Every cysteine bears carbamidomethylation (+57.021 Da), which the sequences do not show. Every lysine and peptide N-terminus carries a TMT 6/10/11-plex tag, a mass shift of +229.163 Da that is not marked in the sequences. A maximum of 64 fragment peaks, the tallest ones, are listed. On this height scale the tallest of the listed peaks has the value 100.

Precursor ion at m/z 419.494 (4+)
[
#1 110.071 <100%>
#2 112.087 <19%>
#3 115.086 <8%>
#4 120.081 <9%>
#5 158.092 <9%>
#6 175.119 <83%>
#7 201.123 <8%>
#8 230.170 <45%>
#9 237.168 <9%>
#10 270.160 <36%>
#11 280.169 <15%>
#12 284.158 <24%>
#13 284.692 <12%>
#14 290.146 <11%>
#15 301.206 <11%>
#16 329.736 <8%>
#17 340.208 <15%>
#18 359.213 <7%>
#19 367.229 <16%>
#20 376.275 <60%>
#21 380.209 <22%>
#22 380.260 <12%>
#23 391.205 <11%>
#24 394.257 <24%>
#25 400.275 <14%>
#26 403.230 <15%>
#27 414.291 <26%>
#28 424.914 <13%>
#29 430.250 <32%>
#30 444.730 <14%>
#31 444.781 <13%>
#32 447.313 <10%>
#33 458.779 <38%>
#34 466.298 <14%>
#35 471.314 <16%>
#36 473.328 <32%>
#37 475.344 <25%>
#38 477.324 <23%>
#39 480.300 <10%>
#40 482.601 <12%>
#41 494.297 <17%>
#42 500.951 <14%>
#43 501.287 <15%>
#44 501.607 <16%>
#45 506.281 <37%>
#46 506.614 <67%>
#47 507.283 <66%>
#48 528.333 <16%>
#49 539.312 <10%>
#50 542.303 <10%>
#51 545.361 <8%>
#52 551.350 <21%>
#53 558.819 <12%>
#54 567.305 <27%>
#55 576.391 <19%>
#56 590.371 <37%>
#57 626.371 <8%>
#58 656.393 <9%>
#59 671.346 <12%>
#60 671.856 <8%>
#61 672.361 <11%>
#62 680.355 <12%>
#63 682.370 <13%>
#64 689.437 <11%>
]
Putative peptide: AKEEAERLDR
Assignment confidence: 99%
PTMs: only the fixed ones; Molecular formula: C65[13C]8H125N19[15N]2O23; Backbone bonds with an ion: 9 of 9; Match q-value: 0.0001; Residues the ladder does not order: none
Labelled peaks: 175.119 y1, 230.170 whole tag, 458.779 b4 2+, 394.257 b3 2+, 380.209 y6 2+, 112.087 immonium R-NH3, 494.297 b5 2+, 403.230 y3, 280.169 y4 2+, 501.287 b9 3+ 13C, 444.730 y7 2+, 500.951 b9 3+, 424.914 b7 3+, 558.819 b6 2+, 671.346 y5-NH3, 290.146 y2, 301.206 b1, 542.303 y4-NH3, 158.092 y1-NH3, 329.736 b2 2+

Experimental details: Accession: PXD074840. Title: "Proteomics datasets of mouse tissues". This one is from Mus musculus. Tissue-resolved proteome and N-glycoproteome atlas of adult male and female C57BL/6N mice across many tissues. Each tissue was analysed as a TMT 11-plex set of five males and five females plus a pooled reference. Protein cleavage by trypsin. Instrument: Orbitrap Exploris 240; fragmentation: HCD.